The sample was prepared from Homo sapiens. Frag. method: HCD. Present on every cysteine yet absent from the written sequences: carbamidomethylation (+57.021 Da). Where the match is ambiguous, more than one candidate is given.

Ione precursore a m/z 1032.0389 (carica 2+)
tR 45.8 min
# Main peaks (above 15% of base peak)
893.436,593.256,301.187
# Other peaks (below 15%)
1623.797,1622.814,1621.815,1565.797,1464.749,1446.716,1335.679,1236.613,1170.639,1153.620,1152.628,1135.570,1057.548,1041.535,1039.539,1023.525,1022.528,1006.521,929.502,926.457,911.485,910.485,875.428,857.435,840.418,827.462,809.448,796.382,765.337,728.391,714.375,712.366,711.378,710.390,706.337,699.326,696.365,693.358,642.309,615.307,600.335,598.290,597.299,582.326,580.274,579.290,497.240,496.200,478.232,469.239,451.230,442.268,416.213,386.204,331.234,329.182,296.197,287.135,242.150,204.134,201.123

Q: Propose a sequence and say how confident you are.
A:
#1 ISLQGTQVTELPPGPEDPGK [secure, 99%]

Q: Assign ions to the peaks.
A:
y2 204.134
y3 301.187
y4 416.213
y6 642.309
y7 699.326
y8 796.382
y9 893.436
y10 1006.521
y11 1135.570
y12 1236.613
y13 1335.679
y16 1621.815
y17²⁺ 875.428
b2 201.123
b4 442.268
b6 600.335
b7 728.391
b8 827.462
b10 1057.548
b11 1170.639
y14-NH3 1446.716
b3-H2O 296.197
b6-H2O 582.326
b7-H2O 710.390
b8-H2O 809.448
b9-NH3 911.485
b10-H2O 1039.539
b11-H2O 1152.628
b11-NH3 1153.620
parent-NH3²⁺ 1023.525
int. LQ 242.150
int. QGT 287.135
int. SLQ 329.182
int. SLQG 386.204
int. PPGPE 478.232
int. PGPED 496.200
int. PPGPED 593.256
y16+i 1622.814

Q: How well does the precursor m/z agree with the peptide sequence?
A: The calculated value is m/z 1032.0364, and the resulting error is +2.4 ppm.